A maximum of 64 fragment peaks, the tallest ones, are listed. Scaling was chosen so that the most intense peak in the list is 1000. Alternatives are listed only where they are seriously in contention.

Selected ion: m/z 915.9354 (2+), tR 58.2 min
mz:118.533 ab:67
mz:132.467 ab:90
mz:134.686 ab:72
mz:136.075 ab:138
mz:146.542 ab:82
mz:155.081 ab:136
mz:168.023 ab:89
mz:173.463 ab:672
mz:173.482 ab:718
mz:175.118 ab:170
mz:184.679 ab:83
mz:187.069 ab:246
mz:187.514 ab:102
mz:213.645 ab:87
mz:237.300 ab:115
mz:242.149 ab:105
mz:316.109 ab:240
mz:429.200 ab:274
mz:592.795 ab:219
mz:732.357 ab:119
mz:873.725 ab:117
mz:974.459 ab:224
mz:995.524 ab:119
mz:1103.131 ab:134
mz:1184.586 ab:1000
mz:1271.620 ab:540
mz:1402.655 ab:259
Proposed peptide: GEELMSPLNQEQAASAR, 99%
Modified residues: none; Molecular formula: C74H123N23O29S; Theoretical neutral mass: 1829.8578 Da; Mass error: -0.8 ppm; Bond coverage: 8 of 16; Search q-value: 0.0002; Residues the ladder does not order: G1-E2, P7-L8, N9-Q10, E11-A16
Annotation:
- y1, 175.118
- b2, 187.069
- b3, 316.109
- b4, 429.200
- y11++, 592.795
- y7, 732.357
- y9, 974.459
- y11, 1184.586
- y12, 1271.620
- y13, 1402.655

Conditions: The sample originates from Labeo rohita. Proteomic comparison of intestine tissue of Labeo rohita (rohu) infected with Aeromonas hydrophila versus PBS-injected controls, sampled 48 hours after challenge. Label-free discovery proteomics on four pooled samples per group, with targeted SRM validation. Sample conditions: material: intestine tissue; treatment: vehicle (PBS injection); time: 48 hours post infection. Protease used: trypsin. Instrument: Orbitrap Fusion; fragmentation: HCD.